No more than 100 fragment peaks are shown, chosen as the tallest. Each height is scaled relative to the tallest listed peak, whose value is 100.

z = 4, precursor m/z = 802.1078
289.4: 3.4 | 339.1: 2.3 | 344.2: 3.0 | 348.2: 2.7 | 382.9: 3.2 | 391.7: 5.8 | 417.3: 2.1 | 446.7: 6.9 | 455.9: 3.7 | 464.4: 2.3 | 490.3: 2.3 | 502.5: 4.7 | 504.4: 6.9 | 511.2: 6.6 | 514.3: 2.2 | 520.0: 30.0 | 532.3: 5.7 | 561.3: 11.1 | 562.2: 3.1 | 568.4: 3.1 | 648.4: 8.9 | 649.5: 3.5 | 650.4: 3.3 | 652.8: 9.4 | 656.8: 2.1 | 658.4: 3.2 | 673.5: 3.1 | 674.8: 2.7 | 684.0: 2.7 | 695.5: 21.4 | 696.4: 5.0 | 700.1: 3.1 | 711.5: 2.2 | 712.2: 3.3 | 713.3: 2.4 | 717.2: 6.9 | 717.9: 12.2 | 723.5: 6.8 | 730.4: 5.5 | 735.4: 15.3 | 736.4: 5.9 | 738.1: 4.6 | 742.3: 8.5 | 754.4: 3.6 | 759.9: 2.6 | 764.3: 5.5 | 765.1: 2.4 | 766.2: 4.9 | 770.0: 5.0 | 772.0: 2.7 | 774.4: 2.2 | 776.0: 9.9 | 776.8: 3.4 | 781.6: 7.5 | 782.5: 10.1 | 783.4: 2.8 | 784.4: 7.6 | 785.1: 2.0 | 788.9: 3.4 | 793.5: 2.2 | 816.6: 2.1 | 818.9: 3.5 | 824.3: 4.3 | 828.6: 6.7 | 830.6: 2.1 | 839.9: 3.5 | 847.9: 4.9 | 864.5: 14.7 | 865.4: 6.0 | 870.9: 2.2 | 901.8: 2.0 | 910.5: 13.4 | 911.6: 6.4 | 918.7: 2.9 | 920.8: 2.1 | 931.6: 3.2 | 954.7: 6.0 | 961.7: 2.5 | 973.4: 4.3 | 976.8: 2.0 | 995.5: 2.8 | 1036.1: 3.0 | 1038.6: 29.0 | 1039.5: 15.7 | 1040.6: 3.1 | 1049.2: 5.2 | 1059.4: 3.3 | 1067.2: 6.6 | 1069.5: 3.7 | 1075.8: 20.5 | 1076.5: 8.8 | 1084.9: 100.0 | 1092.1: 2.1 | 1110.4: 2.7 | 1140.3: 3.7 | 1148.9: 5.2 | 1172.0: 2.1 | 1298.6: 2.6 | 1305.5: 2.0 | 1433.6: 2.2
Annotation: 561.3 -> y6; 648.4 -> y7; 735.4 -> y8; 864.5 -> y9; 995.5 -> y10; 776.0 -> y15 2+; 839.9 -> y16 2+; 1036.1 -> y19 2+; 1084.9 -> y20 2+; 532.3 -> b3; 695.5 -> b4; 782.5 -> b5; 910.5 -> b6; 1038.6 -> b7; 520.0 -> b7 2+; 1298.6 -> b9; 1075.8 -> y20-H2O 2+; 514.3 -> b3-H2O; 562.2 -> y6 iso1; 649.5 -> y7 iso1; 696.4 -> b4 iso1; 736.4 -> y8 iso1; 783.4 -> b5 iso1; 865.4 -> y9 iso1; 911.6 -> b6 iso1; 1039.5 -> b7 iso1
Top hit: (tmt)-QSSYSQQPYNN(deam)QGQQQNMESSGSQGGR
Conf.: possible
Other candidates: (tmt)-QSSYSQQPYN(deam)NQGQQQNMESSGSQGGR, unlikely

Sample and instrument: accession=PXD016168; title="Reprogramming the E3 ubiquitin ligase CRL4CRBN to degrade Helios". The material is from Homo sapiens. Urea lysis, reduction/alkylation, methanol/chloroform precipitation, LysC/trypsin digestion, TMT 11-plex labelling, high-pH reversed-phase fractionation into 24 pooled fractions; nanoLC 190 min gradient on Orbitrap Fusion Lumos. Recorded for this sample: run type: fraction series; strain: Jurkat; material: cells; health: T-cell acute lymphoblastic leukemia cell line; time: 4 hours; tmt channels: vehicle (DMSO) x3, ALV1 1 µM, ALV2 1 µM; fraction: 22. The digest was prepared with trypsin. Measured on Orbitrap Fusion Lumos (CID). The fragment scans are low resolution (about ±0.5 m/z).